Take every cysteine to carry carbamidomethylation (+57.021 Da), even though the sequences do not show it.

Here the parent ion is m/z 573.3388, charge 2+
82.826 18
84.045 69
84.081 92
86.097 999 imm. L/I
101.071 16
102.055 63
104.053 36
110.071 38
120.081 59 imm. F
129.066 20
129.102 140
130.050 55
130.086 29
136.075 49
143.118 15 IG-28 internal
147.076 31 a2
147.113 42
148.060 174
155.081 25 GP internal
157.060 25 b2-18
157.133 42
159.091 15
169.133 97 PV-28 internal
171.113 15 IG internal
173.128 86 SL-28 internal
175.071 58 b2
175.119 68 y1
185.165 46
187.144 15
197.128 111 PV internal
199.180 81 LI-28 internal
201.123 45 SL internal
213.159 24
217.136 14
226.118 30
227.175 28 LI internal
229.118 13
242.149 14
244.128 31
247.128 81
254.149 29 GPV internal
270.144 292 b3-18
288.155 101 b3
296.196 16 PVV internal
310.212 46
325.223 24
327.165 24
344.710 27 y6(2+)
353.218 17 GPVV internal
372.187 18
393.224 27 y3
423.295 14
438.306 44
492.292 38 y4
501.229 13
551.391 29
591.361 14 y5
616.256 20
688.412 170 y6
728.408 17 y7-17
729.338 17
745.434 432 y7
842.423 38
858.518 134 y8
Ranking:
1. SSLIGPVVAFR: near certain, 99%
Modifications: none; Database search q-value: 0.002; Taxon: Coprothermobacter proteolyticus; Observed mass: 1144.663 Da; Residues the ladder does not order: A9-F10

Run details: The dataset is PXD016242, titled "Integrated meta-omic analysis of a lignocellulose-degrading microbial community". Conditions of this sample: organism: SEM1b microbial consortium (Ruminiclostridium thermocellum, Coprothermobacter proteolyticus, Methanothermobacter thermautotrophicus and others); material: cells from culture; medium: spruce cellulose medium; time: 13 h. Digest: trypsin. Mass spectrometer: Q Exactive. Fragmentation method: HCD.